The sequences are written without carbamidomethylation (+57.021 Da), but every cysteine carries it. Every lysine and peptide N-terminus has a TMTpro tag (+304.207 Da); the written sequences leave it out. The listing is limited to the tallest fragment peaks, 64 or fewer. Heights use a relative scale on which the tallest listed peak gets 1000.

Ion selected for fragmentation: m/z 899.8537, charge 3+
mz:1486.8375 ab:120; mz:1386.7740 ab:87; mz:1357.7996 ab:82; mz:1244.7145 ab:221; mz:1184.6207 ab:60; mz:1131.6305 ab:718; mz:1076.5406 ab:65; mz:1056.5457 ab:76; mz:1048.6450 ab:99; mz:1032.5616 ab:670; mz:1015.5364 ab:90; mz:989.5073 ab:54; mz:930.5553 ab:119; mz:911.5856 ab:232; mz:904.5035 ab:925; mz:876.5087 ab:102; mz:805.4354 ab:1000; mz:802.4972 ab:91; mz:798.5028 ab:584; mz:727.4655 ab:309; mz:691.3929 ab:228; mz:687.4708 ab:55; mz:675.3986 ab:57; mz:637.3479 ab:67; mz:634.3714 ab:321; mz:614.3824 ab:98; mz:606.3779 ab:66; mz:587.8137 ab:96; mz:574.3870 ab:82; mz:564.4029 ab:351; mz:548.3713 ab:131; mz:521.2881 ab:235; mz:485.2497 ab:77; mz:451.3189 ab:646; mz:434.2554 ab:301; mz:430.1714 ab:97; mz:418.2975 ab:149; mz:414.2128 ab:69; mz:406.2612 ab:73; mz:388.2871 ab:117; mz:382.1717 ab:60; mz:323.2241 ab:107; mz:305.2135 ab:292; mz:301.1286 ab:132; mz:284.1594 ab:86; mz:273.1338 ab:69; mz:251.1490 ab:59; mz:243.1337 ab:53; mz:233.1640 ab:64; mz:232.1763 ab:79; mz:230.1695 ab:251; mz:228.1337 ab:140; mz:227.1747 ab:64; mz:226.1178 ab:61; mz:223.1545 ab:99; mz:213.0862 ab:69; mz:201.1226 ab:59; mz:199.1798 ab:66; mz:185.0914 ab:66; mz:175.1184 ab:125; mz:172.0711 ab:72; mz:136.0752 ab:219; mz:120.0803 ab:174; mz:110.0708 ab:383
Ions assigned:
* 451.32 = y1 +K
* 564.40 = y2 +L
* 727.47 = y3 +Y
* 798.50 = y4 +A
* 911.59 = y5 +I
* 1048.65 = y6 +H
* 434.26 = b1 +E
* 521.29 = b2 +S
* 634.37 = b3 +I
* 691.39 = b4 +G
* 805.44 = b5 +N
* 904.50 = b6 +V
* 1032.56 = b7 +Q
* 1131.63 = b8 +V
* 1244.71 = b9 +L
* 1357.80 = b10 +L
* 1486.84 = b11 +E
* 1015.54 = b7-NH3
* 406.26 = a1
* 606.38 = a3
* 876.51 = a6
* 172.07 = int(GN)
* 199.18 = int(LL-CO)
* 201.12 = int(SI)
* 223.15 = int(HI-CO)
* 227.17 = int(LL)
* 228.13 = int(VQ)
* 243.13 = int(LE)
* 251.15 = int(HI)
* 273.13 = int(YH-CO)
* 301.13 = int(YH)
* 414.21 = int(YHI)
* 430.17 = int(EYH)
* 485.25 = int(YHIA)
* 110.07 = imm. H
* 136.08 = imm. Y
* 305.21 = tag ion
Best candidate: ESIGNVQVLLEYHIAYLK
Probability: 99%
PTMs: only the fixed ones
Elemental formula: C113[13C]14H203N25[15N]4O34
Theoretical neutral mass: 2696.5398 Da
Error: -0.2 ppm
Share of listed intensity explained: 79%
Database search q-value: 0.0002
Source protein: RNA-binding protein FXR1 (Fxr1, Q61584)
Protein positions: 342-359
Further peaks fit a co-eluting peptide: IVGLDQVTGMTETAFGSAYK/3 at m/z 899.49, with b3 574.39, y2 614.38, b4 687.47, b5 802.50, b6 930.56

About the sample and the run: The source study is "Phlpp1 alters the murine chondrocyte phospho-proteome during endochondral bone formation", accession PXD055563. Organism of origin: Mus musculus. The peptides come from proteins digested with trypsin. Data acquired on Orbitrap Fusion Lumos.